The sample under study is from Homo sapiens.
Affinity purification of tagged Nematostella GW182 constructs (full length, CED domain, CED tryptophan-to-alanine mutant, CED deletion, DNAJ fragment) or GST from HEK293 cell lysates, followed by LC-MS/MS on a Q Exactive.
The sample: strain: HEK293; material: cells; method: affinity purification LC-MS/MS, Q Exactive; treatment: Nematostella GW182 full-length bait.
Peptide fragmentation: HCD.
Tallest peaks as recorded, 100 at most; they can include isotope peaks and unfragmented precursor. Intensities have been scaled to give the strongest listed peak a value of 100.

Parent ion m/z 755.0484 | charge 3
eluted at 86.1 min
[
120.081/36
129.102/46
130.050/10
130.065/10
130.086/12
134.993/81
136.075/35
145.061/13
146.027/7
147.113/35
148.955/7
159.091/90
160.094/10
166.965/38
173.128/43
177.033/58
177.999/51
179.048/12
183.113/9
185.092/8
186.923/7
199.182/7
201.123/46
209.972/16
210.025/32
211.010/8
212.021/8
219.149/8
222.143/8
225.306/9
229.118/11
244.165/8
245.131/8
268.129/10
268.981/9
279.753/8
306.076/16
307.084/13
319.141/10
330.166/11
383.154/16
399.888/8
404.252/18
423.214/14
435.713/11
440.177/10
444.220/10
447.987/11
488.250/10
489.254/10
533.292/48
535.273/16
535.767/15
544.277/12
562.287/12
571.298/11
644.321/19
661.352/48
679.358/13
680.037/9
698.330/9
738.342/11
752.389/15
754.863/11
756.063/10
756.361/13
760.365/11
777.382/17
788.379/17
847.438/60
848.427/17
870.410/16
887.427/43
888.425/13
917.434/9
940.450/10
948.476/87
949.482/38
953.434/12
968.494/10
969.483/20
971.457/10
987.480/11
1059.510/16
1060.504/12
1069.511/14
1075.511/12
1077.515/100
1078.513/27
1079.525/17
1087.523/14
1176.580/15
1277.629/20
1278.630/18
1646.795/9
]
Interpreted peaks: 147.113 y1, 404.252 y4, 533.292 y5, 661.352 y6, 847.438 y7, 948.476 y8, 1077.515 y9, 1176.580 y10, 1277.629 y11, 330.166 b5++, 887.427 b7, 444.220 b7++, 1087.523 b9, 544.277 b9++, 129.102 y1-H2O, 130.086 y1-NH3, 644.321 y6-NH3, 1059.510 y9-H2O, 870.410 b7-NH3, 968.494 b8-H2O, 969.483 b8-NH3, 1069.511 b9-H2O, 535.273 b9-H2O++, 535.767 b9-NH3++, 145.061 internal GS, 173.128 internal VT-CO, 183.113 internal VT-H2O, 201.123 internal VT, 229.118 internal EV, 159.091 imm. W, 160.094 imm. W M+1, 888.425 b7 M+1, 949.482 y8 M+1, 1078.513 y9 M+1, 1079.525 y9 M+2, 1278.630 y11 M+1
Plausible peptides: {"QSWKEEVVTVETWQEGSLK": "99%"}
Theoretical neutral mass: 2262.1168 Da
Bond coverage: 11 of 18
Protein match: Glutathione S-transferase P (GSTP1, P09211)
Location: 27-45
Organism: Homo sapiens
Neutral mass: 2262.123 Da
Residues whose order the peaks leave open: Q1-E5, E6-V7, G16-L18